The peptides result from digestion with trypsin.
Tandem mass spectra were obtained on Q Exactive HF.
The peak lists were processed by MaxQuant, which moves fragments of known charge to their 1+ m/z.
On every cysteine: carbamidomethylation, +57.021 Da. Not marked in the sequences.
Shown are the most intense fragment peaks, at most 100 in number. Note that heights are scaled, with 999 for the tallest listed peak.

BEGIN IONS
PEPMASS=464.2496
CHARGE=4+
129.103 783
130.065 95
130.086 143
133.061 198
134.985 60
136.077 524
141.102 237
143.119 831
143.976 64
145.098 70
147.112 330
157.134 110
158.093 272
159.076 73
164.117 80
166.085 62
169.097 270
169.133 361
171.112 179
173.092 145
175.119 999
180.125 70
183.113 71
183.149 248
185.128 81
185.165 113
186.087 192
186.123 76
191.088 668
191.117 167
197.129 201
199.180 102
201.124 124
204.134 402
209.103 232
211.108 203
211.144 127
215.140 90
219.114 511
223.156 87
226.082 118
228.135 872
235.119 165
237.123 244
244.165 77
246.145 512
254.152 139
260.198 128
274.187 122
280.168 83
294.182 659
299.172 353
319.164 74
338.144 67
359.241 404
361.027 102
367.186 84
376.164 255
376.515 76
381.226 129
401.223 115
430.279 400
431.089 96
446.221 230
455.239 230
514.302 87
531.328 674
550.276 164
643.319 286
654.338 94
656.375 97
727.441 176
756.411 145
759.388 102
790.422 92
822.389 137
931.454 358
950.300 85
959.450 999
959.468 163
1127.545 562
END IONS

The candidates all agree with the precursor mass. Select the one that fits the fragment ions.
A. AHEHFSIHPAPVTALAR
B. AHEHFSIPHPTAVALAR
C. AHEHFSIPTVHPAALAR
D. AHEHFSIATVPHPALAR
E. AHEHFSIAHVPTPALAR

Answer: A
Count of matched b and y ions: 13 for A, 8 for B, 8 for C, 9 for D and 8 for E.

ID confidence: secure
Fragment assignments: 175.119: y1; 359.241: y3; 180.125: y3^2; 430.279: y4; 531.328: y5; 727.441: y7; 209.103: b2; 338.144: b3; 159.076: b4^3; 822.389: b7; 959.450: b8; 1127.545: b10; 376.515: b10^3; 158.093: y1-17; 514.302: y5-17; 931.454: a8